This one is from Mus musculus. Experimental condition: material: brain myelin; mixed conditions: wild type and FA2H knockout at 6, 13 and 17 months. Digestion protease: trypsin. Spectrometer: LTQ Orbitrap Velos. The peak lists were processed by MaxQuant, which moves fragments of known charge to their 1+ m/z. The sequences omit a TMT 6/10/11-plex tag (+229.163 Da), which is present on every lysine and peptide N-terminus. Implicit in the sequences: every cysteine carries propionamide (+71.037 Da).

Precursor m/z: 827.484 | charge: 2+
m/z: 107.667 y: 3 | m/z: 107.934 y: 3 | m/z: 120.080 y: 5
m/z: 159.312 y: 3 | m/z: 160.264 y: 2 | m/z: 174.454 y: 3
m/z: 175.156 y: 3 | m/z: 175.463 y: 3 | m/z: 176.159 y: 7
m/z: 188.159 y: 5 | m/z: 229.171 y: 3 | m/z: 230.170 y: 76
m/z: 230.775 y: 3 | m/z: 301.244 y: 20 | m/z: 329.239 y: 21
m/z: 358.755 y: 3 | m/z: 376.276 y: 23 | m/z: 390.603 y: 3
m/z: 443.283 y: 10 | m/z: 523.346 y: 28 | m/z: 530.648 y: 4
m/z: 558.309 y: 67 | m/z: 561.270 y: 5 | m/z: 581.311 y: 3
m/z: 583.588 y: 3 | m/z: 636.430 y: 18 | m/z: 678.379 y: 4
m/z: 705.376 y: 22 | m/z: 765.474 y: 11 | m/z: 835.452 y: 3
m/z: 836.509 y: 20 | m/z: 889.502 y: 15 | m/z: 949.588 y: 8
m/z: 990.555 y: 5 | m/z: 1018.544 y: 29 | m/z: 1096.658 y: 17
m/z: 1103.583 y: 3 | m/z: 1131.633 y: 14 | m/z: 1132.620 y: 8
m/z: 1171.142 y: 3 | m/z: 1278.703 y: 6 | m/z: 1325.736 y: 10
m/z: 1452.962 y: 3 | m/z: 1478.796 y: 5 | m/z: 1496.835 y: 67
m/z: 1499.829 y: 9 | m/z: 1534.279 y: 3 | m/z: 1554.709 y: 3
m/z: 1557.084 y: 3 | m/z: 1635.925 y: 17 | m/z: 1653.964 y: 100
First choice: VNDFLAEIFK [99%]
Calculated mass: 1652.9543 Da; Intensity explained: 74%; Bonds covered: 9 of 9; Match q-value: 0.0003; Protein match: Cytoskeleton-associated protein 5 (Ckap5, A2AGT5); Taxon: Mus musculus; Observed mass: 1652.953 Da
Peak annotations: 376.276 (y1+), 523.346 (y2+), 636.430 (y3+), 765.474 (y4+), 836.509 (y5+), 949.588 (y6+), 1096.658 (y7+), 1325.736 (y9+), 329.239 (b1+), 443.283 (b2+), 558.309 (b3+), 705.376 (b4+), 889.502 (b6+), 1018.544 (b7+), 1131.633 (b8+), 1278.703 (b9+), 301.244 (a1+), 990.555 (a7+), 1653.964 (precursor+), 120.080 (imm F), 230.170 (tag ion)